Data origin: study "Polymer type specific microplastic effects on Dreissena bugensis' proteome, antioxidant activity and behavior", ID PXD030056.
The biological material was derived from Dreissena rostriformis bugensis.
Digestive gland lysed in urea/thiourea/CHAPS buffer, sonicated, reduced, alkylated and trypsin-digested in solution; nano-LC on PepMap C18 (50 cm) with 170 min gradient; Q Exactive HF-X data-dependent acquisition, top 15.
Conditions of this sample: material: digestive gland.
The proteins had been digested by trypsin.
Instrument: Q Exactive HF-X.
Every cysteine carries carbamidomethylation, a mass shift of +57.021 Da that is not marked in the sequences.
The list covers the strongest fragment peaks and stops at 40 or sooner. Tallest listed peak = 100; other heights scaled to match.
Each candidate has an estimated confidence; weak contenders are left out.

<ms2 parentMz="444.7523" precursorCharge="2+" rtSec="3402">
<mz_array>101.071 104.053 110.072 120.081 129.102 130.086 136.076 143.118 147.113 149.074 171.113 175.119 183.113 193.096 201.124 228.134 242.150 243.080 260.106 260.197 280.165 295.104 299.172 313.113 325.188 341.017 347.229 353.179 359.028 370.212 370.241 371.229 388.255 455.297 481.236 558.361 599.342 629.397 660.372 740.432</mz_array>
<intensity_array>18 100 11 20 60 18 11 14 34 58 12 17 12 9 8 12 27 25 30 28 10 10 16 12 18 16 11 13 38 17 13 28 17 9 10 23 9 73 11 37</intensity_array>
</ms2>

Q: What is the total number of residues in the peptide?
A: Peptide length = 8 residues.

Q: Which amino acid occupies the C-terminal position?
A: Lysine (K)

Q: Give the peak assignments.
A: y1 +K = 147.113 | y2 +L = 260.197 | y3 +Q = 388.255 | y5 +GI = 558.361 | y6 +A = 629.397 | b2 +MQ = 260.106 | y1-H2O = 129.102 | y1-NH3 = 130.086 | y3-NH3 = 371.229 | y7-NH3 = 740.432 | b2-NH3 = 243.080 | int GI-CO = 143.118 | int GI = 171.113 | int IQ = 242.150 | int GIQ = 299.172 | imm Q = 101.071 | imm M = 104.053

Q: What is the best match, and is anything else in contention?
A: {"MQAGIQLK": "near certain, 99%"}

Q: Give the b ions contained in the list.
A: b2.

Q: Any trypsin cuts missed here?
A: Missed cleavages: none.